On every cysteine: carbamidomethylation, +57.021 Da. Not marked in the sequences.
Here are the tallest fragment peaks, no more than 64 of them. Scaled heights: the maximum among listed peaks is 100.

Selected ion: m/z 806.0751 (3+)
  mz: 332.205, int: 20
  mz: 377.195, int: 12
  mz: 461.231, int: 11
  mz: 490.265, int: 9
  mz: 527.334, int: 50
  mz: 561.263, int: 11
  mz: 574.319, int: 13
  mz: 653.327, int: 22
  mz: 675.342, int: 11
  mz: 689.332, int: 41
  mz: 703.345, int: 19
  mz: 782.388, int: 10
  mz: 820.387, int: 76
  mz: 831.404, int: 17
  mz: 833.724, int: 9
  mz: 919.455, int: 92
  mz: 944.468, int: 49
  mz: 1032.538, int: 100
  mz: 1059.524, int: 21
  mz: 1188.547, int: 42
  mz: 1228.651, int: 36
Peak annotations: 1032.538 is y(9); 919.455 is y(8); 820.387 is y(7); 944.468 is b(9); 1188.547 is b(11); 1228.651 is y(11); 1059.524 is b(10); 703.345 is b(7); 831.404 is b(8); 574.319 is y(5); 561.263 is internal TW(diox)IQ; 461.231 is y(4); 675.342 is a(7); 782.388 is y(21)+++
Matches:
1. AAGATW(diox)IQLDEPVLVMDLEGQK (35%)

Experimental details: The origin of the sample is Arabidopsis thaliana. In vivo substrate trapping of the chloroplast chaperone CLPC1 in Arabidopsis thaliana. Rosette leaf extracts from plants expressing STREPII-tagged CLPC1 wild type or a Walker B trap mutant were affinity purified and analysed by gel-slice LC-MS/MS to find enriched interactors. Conditions of this sample: material: rosette leaf, StrepTactin affinity eluate. Digestion protease: trypsin. Which instrument? Q Exactive.